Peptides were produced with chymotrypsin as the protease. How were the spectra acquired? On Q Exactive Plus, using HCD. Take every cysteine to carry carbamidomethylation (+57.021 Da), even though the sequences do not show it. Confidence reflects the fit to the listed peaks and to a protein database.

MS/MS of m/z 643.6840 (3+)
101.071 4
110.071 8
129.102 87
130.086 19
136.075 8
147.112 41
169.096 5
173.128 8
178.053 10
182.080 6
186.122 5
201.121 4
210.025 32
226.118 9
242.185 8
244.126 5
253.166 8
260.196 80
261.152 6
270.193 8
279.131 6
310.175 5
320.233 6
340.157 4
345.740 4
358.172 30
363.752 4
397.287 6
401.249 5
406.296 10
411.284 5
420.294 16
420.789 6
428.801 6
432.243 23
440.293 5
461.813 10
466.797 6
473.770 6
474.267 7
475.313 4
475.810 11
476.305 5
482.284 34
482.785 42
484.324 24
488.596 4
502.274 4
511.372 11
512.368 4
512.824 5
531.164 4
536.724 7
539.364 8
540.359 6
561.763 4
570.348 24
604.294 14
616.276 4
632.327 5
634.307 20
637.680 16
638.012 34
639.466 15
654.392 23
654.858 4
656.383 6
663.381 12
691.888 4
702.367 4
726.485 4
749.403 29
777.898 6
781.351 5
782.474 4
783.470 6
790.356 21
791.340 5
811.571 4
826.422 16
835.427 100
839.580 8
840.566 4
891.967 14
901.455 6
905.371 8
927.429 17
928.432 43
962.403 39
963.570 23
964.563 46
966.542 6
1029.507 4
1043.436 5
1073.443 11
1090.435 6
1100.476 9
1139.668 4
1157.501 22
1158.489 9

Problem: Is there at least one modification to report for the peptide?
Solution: Nope.

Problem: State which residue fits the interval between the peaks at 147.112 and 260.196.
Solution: The step is 113.084; leucine or isoleucine (L/I) has residue mass 113.084 and matches it.

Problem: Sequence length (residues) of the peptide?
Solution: 18 residues long.

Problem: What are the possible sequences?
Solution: LRIKKSIQGDGEGDGDLK
Posterior probability: 0.99
Not ruled out: n/a

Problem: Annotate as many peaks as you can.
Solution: [(101.071, "immonium Q"), (129.102, "y1-18"), (130.086, "y1-17"), (147.112, "y1"), (173.128, "SI-28 internal"), (201.121, "SI internal"), (242.185, "y2-18"), (253.166, "b2-17"), (260.196, "y2"), (270.193, "b2"), (320.233, "b5(2+)"), (363.752, "b6(2+)"), (411.284, "b7-18(2+)"), (420.294, "b7(2+)"), (432.243, "y4"), (475.313, "b8-18(2+)"), (475.810, "b8-17(2+)"), (484.324, "b8(2+)"), (511.372, "b4"), (536.724, "y11-18(2+)"), (570.348, "b10(2+)"), (604.294, "y6"), (637.680, "prec-18(3+)"), (638.012, "prec-17(3+)"), (639.466, "b5"), (654.858, "b12-17(2+)"), (663.381, "b12(2+)"), (691.888, "b13(2+)"), (749.403, "b14(2+)"), (790.356, "y8"), (826.422, "b16-18(2+)"), (835.427, "b16(2+)"), (839.580, "b7"), (891.967, "b17(2+)"), (962.403, "y10"), (1073.443, "y11-17")]